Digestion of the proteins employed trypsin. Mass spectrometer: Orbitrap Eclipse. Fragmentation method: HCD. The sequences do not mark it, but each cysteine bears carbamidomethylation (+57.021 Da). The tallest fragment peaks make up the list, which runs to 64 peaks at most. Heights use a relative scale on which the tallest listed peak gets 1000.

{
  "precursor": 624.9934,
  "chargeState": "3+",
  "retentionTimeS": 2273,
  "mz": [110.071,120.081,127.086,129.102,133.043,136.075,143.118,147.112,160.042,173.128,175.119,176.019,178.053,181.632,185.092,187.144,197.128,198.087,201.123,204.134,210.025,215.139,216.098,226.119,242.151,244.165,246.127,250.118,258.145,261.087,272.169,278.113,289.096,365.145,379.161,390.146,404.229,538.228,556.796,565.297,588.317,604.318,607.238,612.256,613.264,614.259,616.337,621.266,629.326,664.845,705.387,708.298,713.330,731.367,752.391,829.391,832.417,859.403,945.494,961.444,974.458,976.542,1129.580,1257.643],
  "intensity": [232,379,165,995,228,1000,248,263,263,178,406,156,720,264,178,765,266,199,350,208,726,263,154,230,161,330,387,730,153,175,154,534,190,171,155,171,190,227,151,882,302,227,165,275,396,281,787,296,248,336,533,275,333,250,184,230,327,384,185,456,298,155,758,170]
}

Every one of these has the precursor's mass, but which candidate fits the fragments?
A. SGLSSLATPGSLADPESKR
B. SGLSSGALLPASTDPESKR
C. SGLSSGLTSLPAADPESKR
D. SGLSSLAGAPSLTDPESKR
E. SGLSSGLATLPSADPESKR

The answer is D. b and y ions matched: 7 for A, 6 for B, 5 for C, 11 for D and 5 for E.

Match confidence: 99%
Explained peaks: 175.12 y1 | 226.12 int GAP | 242.15 int LAG | 258.15 b3 | 565.30 y10++ | 616.34 b7 | 629.33 y12++ | 664.85 y13++ | 731.37 y6 | 832.42 y7 | 945.49 y8 | 1129.58 y10 | 1257.64 b14